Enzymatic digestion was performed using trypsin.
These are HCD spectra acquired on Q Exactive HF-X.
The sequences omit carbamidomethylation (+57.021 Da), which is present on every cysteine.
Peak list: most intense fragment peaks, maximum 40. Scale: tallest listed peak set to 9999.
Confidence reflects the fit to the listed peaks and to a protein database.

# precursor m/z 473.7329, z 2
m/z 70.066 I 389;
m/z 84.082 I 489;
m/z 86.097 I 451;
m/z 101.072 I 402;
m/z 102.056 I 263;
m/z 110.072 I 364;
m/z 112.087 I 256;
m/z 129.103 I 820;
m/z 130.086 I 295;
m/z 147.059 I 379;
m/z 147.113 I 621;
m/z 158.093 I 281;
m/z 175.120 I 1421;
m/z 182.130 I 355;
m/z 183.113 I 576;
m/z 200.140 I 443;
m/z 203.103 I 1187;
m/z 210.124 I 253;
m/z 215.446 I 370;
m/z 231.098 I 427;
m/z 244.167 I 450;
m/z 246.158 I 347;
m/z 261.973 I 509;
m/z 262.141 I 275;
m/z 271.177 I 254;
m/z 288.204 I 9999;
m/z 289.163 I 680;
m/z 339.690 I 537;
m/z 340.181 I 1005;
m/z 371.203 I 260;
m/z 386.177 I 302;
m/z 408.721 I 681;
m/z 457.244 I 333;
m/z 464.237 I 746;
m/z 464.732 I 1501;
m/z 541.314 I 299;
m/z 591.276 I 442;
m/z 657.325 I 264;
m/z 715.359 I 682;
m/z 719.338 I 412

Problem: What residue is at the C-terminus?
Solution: R, arginine.

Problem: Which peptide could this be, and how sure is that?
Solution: QVQSEEAR
Confidence: very high

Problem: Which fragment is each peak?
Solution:
175.120: y(1)
246.158: y(2)
591.276: y(5)
719.338: y(6)
158.093: y(1)-NH3
210.124: b(2)-H2O
101.072: a(1)
200.140: a(2)
464.732: p-H2O++
102.056: E immonium
112.087: R-NH3 immonium

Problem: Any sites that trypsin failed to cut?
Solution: None.

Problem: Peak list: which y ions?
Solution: y1, y2, y5 and y6.